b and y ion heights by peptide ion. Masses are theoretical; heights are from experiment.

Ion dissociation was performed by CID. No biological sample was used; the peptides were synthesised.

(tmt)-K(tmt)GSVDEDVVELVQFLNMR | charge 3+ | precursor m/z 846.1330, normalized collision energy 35
294.218 2 b1²⁺
366.244 2 b3²⁺
415.779 4 b4²⁺
420.202 6 y3
454.245 3 y7²⁺
473.292 41 b5²⁺
510.787 3 y8²⁺
533.286 10 y4
537.813 6 b6²⁺
575.308 3 y9²⁺
587.428 8 b1
595.327 68 b7²⁺
624.842 4 y10²⁺
644.450 12 b2
644.861 42 b8²⁺
674.376 9 y11²⁺
680.355 24 y5
694.395 41 b9²⁺
731.482 24 b3
758.917 99 b10²⁺
796.411 33 y13²⁺
808.413 66 y6
815.459 100 b11²⁺
830.550 41 b4
853.925 3 y14²⁺
864.993 20 b12²⁺
903.459 11 y15²⁺
907.482 38 y7
929.022 25 b13²⁺
945.577 9 b5
946.975 6 y16²⁺
975.485 8 y17²⁺
1002.556 11 b14²⁺
1020.566 13 y8
1059.098 14 b15²⁺
1074.620 3 b6
1116.120 7 b16²⁺
1149.609 21 y9
1181.640 4 b17²⁺
1189.646 10 b7
1248.677 13 y10
1288.715 5 b8
1347.745 16 y11
1387.783 6 b9
1462.772 6 y12
1516.826 4 b10
1591.815 6 y13

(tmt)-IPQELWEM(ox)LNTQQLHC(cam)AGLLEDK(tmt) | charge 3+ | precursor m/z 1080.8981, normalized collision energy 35
343.254 20 b1
376.276 40 y1
440.307 4 b2
491.303 12 y2
620.345 16 y3
692.876 4 y10²⁺
697.408 16 b4
733.429 28 y4
756.906 8 y11²⁺
810.492 16 b5
820.935 8 y12²⁺
846.513 12 y5
871.459 12 y13²⁺
903.535 36 y6
928.480 12 y14²⁺
974.572 40 y7
985.022 24 y15²⁺
996.572 20 b6
1054.046 96 b15²⁺
1058.540 20 y16²⁺
1123.061 8 y17²⁺
1125.614 20 b7
1134.603 60 y8
1169.580 24 b17²⁺
1216.101 8 y18²⁺
1254.632 20 b19²⁺
1271.661 36 y9
1272.650 36 b8
1311.175 4 b20²⁺
1337.164 8 y20²⁺
1375.696 12 b21²⁺
1384.746 12 y10
1385.734 16 b9
1401.194 16 y21²⁺
1433.209 28 b22²⁺
1449.720 100 y22²⁺
1499.777 12 b10
1512.804 8 y11
1600.824 8 b11
1728.883 4 b12
1856.941 4 b13
1970.026 8 b14

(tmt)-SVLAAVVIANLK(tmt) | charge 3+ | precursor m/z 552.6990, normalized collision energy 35
302.205 2 y3²⁺
337.724 2 y4²⁺
376.276 100 y1
394.266 8 y5²⁺
416.271 6 b2
443.800 8 y6²⁺
489.360 23 y2
493.334 8 y7²⁺
528.853 10 y8²⁺
529.355 13 b3
603.403 40 y3
620.913 2 y10²⁺
671.429 3 b5
674.440 19 y4
770.497 16 b6
787.524 6 y5
869.566 15 b7

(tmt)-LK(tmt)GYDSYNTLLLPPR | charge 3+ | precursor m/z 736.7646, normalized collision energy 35
272.172 2 y2
343.254 4 b1
350.760 5 b2²⁺
369.224 23 y3
379.270 2 b3²⁺
460.802 10 b4²⁺
482.309 19 y4
518.316 100 b5²⁺
543.819 1 y9²⁺
561.832 14 b6²⁺
587.335 2 y10²⁺
595.393 21 y5
643.363 16 b7²⁺
644.848 2 y11²⁺
700.512 41 b2
708.477 18 y6
726.380 2 y12²⁺
750.909 42 b9²⁺
807.451 56 b10²⁺
809.524 11 y7
863.993 74 b11²⁺
920.597 27 b4
923.567 14 y8
933.520 17 y14²⁺
969.061 2 b13²⁺
1017.587 10 b14²⁺
1035.624 4 b5
1086.631 5 y9
1122.656 2 b6
1173.663 40 y10
1285.719 1 b7
1288.690 3 y11
1508.774 2 y13

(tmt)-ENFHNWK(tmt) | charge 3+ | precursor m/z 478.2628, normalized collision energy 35
281.681 1 y2²⁺
338.703 7 y3²⁺
359.213 4 b1
376.276 42 y1
379.195 60 b4²⁺
407.232 11 y4²⁺
436.217 100 b5²⁺
529.256 20 b6²⁺
537.788 5 y6²⁺
562.355 52 y2
620.324 40 b3
676.398 52 y3
757.383 16 b4
871.426 1 b5

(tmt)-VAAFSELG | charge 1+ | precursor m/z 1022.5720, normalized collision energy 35
329.239 8 b1
400.276 17 b2
471.313 28 b3
618.381 31 b4
705.413 23 b5
834.456 100 b6
947.540 80 b7

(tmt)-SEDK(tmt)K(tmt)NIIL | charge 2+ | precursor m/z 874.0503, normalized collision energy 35
317.202 1 b1
415.289 2 y5²⁺
446.245 3 b2
472.313 4 y4
561.272 26 b3
593.918 33 y6²⁺
638.397 9 b5²⁺
651.431 7 y7²⁺
695.419 47 b6²⁺
715.953 4 y8²⁺
751.961 58 b7²⁺
808.503 100 b8²⁺
829.571 7 y5
918.530 2 b4
1186.829 23 y6
1301.856 3 y7
1430.898 2 y8

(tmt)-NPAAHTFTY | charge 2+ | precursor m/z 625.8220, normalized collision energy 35
283.129 10 y2
344.213 11 b1
360.703 33 b5²⁺
411.227 86 b6²⁺
430.197 3 y3
484.761 57 b7²⁺
512.303 24 b3
531.245 5 y4
535.285 100 b8²⁺
583.340 49 b4
668.304 13 y5
720.399 43 b5
739.341 5 y6
821.447 21 b6
907.431 6 y8
968.515 3 b7

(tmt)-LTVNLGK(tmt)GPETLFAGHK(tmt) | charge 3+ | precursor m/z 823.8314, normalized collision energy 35
343.254 26 b1
376.276 66 y1
394.734 5 y5²⁺
444.302 18 b2
501.800 5 y7²⁺
513.335 21 y2
543.370 21 b3
566.322 11 y8²⁺
570.356 50 y3
592.892 50 b7²⁺
614.848 5 y9²⁺
621.403 39 b8²⁺
641.393 50 y4
643.359 18 y10²⁺
657.413 42 b4
669.929 68 b9²⁺
734.450 100 b10²⁺
770.497 34 b5
784.974 55 b11²⁺
788.462 58 y5
827.519 11 b6
841.516 71 b12²⁺
850.498 24 y12²⁺
901.546 32 y6
907.040 34 y13²⁺
915.050 87 b13²⁺
950.569 63 b14²⁺
964.062 58 y14²⁺
979.080 61 b15²⁺
1002.593 47 y7
1013.596 16 y15²⁺
1047.609 50 b16²⁺
1064.120 42 y16²⁺
1131.636 11 y8
1184.777 8 b7
1228.689 18 y9
1241.798 5 b8
1285.710 26 y10
1338.851 5 b9
1467.894 5 b10

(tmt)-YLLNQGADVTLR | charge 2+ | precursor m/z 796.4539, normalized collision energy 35
288.203 1 y2
366.206 2 y7²⁺
389.251 6 y3
393.234 36 b1
488.319 100 y4
506.318 42 b2
603.346 5 y5
619.402 35 b3
674.383 4 y6
731.405 23 y7
733.445 29 b4
859.463 9 y8
861.503 17 b5
918.525 7 b6
973.506 34 y9
989.562 11 b7
1086.590 32 y10
1104.589 98 b8
1199.674 33 y11
1203.657 13 b9
1304.705 8 b10
1417.789 7 b11

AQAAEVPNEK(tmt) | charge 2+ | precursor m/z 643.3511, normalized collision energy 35
200.103 2 b2
271.140 4 b3
342.177 3 b4
376.276 9 y1
408.245 3 y5²⁺
471.220 13 b5
472.766 7 y6²⁺
505.318 2 y2
508.285 2 y7²⁺
543.803 9 y8²⁺
570.288 40 b6
607.833 8 y9²⁺
619.361 5 y3
667.341 1 b7
716.414 100 y4
781.384 1 b8
815.482 16 y5
910.427 2 b9
944.525 6 y6
1015.562 3 y7
1086.599 2 y8

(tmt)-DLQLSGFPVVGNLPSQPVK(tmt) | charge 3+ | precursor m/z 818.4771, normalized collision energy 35
376.276 43 y1
442.774 43 y6²⁺
475.344 4 y2
499.316 65 y7²⁺
556.337 4 y8²⁺
572.397 78 y3
584.848 30 y9²⁺
586.340 9 b3
634.382 30 y10²⁺
699.424 9 b4
700.456 17 y4
732.443 13 y12²⁺
786.456 65 b5
787.488 26 y5
843.477 9 b6
878.004 13 y15²⁺
884.540 100 y6
934.546 17 y16²⁺
990.546 26 b7
997.624 9 y7
998.575 57 y17²⁺
1168.689 13 y9
1186.667 35 b9
1267.757 4 y10
1285.735 26 b10
1456.800 30 b12
1569.884 26 b13

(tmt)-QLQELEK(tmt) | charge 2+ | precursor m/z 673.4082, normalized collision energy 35
358.229 83 b1
376.276 76 y1
471.313 47 b2
505.318 39 y2
599.371 53 b3
618.402 74 y3
728.414 71 b4
747.445 51 y4
841.498 34 b5
875.504 55 y5
970.541 62 b6
988.588 100 y6

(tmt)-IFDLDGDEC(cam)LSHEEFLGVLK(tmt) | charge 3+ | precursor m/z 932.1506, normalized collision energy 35
343.254 5 b1
376.276 29 y1
489.360 44 y2
490.323 12 b2
588.428 18 y3
605.350 36 b3
645.450 97 y4
650.877 15 y9²⁺
694.393 7 y10²⁺
718.434 7 b4
750.935 2 y11²⁺
758.534 40 y5
816.382 13 b12²⁺
830.950 6 y12²⁺
833.461 50 b5
880.904 67 b13²⁺
890.482 7 b6
895.471 27 y13²⁺
905.602 35 y6
945.425 54 b14²⁺
981.496 43 y15²⁺
1005.509 54 b7
1018.959 100 b15²⁺
1034.645 34 y7
1039.009 5 y16²⁺
1075.501 96 b16²⁺
1095.551 40 y17²⁺
1104.012 56 b17²⁺
1134.552 14 b8
1153.065 5 y18²⁺
1153.546 61 b18²⁺
1163.687 28 y8
1210.088 40 b19²⁺
1226.599 9 y19²⁺
1294.582 7 b9
1300.746 9 y9
1387.778 8 y10
1407.666 15 b10
1494.698 16 b11
1500.862 1 y11
1631.757 1 b12